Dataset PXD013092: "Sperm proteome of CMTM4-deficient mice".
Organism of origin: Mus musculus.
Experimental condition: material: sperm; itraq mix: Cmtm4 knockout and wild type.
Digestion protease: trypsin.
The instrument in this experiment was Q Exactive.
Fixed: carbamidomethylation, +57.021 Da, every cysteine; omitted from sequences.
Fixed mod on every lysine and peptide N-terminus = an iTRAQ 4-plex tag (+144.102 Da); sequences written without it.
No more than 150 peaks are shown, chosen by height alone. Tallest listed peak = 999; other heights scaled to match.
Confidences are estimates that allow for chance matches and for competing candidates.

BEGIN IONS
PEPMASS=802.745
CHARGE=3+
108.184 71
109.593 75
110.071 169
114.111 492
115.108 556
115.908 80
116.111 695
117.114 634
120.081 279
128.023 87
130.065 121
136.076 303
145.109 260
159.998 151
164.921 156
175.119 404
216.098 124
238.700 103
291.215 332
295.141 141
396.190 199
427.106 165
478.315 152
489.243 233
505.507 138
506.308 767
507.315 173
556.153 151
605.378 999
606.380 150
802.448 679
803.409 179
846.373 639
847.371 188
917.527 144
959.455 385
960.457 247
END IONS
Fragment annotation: 175.12 is y1 +R, 846.37 is y7, 959.46 is y8 +I, 506.31 is b3 +TLF, 605.38 is b4 +V, 917.53 is b7 +PTN, 478.32 is a3, 216.10 is int. TN, 110.07 is immonium H, 120.08 is immonium F, 145.11 is tag ion, 114.11 is tag reporter, 115.11 is tag reporter, 116.11 is tag reporter, 117.11 is tag reporter, 507.32 is b3 M+1, 606.38 is b4 M+1, 847.37 is y7 M+1, 960.46 is y8 M+1
Candidate peptides:
* TLFVPTNTMANLISVMGHCR, very likely
Calculated monoisotopic mass: 2405.2140 Da
Explained intensity: 69%
Precursor neutral mass: 2405.213 Da
Order taken from the database: T1-F3, P5-N7, T8-L12, S14-C19